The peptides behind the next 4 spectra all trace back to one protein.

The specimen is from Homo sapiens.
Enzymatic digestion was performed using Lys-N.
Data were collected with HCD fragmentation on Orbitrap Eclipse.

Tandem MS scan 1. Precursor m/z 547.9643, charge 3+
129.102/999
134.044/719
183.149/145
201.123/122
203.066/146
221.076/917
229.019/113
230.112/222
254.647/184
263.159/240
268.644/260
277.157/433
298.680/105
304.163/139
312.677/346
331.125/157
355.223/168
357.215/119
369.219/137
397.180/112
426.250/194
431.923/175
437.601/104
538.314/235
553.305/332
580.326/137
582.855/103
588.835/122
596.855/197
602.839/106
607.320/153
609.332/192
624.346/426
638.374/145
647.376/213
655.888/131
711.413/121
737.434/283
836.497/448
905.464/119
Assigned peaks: y1 134.044 | internal-VT 201.123 | y2-H2O 203.066 | y2 221.076 | internal-TQ 230.112 | b5-NH3^2 268.644 | b5^2 277.157 | b6-NH3^2 304.163 | b6^2 312.677 | y3-H2O 331.125 | internal-VKE 357.215 | b7^2 369.219 | internal-TSHA 397.180 | b10-H2O^2 538.314 | b5 553.305 | b11^2 596.855 | b6-NH3 607.320 | b6 624.346 | b12-H2O^2 638.374 | b12^2 647.376 | b13^2 711.413 | b7 737.434 | b8 836.497 | y8 905.464
ID: KVTSHAIVKEVTQSD, very strong, 99%

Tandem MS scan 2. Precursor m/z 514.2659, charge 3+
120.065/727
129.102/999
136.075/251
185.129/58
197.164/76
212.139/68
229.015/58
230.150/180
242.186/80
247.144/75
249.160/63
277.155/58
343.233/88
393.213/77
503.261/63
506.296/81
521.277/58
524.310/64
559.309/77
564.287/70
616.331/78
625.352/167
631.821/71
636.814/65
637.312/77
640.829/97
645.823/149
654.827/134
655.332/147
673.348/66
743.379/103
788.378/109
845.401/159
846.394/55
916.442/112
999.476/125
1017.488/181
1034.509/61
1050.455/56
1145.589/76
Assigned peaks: y1 120.065 | imm Y 136.075 | internal-TK-H2O 212.139 | internal-TK 230.150 | b2 242.186 | internal-YI-CO 249.160 | internal-YI 277.155 | b3 343.233 | internal-TKY 393.213 | y4-H2O 506.296 | y4 524.310 | b5 559.309 | b12-H2O^2 564.287 | b6 616.331 | y5 625.352 | b13-H2O^2 645.823 | b13^2 654.827 | b13^2 iso1 655.332 | b7 673.348 | b8 788.378 | b9 845.401 | b10 916.442 | b11-H2O 999.476 | b11 1017.488 | b12 1145.589
ID: KITSEGGDGATKYIT, very strong, 99%

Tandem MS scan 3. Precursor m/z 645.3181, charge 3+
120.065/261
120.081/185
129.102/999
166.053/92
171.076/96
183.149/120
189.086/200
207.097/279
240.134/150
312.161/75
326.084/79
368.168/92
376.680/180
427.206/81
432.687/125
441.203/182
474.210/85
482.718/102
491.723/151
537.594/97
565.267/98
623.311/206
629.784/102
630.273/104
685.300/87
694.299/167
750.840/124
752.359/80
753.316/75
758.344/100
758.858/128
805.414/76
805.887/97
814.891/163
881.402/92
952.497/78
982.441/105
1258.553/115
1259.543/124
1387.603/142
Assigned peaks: y1 120.065 | imm F 120.081 | y2-H2O 189.086 | y2 207.097 | b5^2 312.161 | b6-NH3^2 368.168 | b6^2 376.680 | b7-NH3^2 432.687 | b7^2 441.203 | b8-H2O^2 482.718 | b8^2 491.723 | b9^2 565.267 | b5 623.311 | b10^2 629.784 | b11-H2O^2 685.300 | b11^2 694.299 | b6 752.359 | b12^2 758.344 | b13-H2O^2 805.887 | b13^2 814.891 | b7 881.402 | y8 952.497 | b8 982.441 | b10 1258.553 | b11 1387.603
ID: KVEEHEETFEEKLVST, very strong, 99%

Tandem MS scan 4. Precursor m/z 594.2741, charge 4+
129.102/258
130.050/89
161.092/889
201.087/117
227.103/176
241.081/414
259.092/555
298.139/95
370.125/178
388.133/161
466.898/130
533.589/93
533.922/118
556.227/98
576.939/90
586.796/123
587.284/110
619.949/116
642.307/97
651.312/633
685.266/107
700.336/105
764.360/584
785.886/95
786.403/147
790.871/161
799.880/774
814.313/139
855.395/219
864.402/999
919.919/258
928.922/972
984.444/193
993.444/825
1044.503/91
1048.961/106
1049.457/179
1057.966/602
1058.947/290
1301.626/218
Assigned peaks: b2^2 129.102 | y2 161.092 | internal-EA 201.087 | internal-EP 227.103 | internal-EE-H2O 241.081 | internal-EE 259.092 | internal-PEA 298.139 | internal-EEE-H2O 370.125 | internal-EEE 388.133 | b12^3 466.898 | b14^3 533.589 | b14^3 iso1 533.922 | internal-PEAEE 556.227 | b10^2 586.796 | b11-H2O^2 642.307 | b11^2 651.312 | internal-PEAEEE 685.266 | b13^2 764.360 | b7 786.403 | b14-H2O^2 790.871 | b14^2 799.880 | b15-H2O^2 855.395 | b15^2 864.402 | b16-H2O^2 919.919 | b16^2 928.922 | b17-H2O^2 984.444 | b17^2 993.444 | b18-H2O^2 1048.961 | b18-NH3^2 1049.457 | b18^2 1057.966 | b11 1301.626
ID: KKEAAEEKEEEPEAEEEEVAA, very strong, 99%

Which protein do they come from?
Neurofilament medium polypeptide (NEFM, P07197).

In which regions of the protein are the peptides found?
KKEAAEEKEEEPEAEEEEVAA (488-508), KITSEGGDGATKYIT (860-874), KVEEHEETFEEKLVST (882-897), KVTSHAIVKEVTQSD (902-916).

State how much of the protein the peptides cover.
Coverage = 67/916 residues = 7%.